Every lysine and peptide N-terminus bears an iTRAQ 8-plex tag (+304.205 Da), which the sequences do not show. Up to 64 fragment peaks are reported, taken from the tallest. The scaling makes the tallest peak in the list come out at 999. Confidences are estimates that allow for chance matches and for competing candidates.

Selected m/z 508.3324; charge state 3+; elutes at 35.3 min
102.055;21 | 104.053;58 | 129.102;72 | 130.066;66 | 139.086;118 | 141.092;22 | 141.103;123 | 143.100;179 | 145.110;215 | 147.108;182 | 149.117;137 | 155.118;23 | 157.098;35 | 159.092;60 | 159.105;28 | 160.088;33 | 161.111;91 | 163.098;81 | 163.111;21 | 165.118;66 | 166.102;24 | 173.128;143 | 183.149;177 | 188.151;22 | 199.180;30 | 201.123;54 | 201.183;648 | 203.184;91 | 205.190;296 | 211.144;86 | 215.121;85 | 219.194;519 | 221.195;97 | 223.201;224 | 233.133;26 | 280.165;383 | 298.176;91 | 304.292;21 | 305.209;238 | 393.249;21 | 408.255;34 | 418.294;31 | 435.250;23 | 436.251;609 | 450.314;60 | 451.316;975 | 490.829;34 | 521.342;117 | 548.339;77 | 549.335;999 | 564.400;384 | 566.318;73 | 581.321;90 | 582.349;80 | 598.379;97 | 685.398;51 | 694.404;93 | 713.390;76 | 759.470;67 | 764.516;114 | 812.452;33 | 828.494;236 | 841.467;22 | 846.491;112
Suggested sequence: MLPLSLLK
Confidence in the match: fairly confident
Mods: only the fixed ones
Backbone bonds with an ion: 5 of 7
Observed mass: 1521.975 Da
Stretches of unproven order: P3-L4, S5-L6
Annotated peaks:
m/z 451.316: y1
m/z 564.400: y2
m/z 764.516: y4
m/z 436.251: b1
m/z 549.335: b2
m/z 759.470: b4
m/z 828.494: b5-18
m/z 408.255: a1
m/z 521.342: a2
m/z 280.165: internal-PLS-18
m/z 298.176: internal-PLS
m/z 104.053: imm M
m/z 305.209: cleaved tag

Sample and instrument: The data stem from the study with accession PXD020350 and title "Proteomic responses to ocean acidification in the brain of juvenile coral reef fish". The origin of the sample is Acanthochromis polyacanthus. Sample conditions: material: whole brain; time: juvenile, 5 weeks old; extract: protein, tryptic peptides, SCX fractionated; mixed channels: control and elevated CO2 (short-term, long-term, inter-generational) for sensitive and tolerant parental phenotypes. Digestion of the proteins employed trypsin. Instrument of acquisition: Q Exactive HF.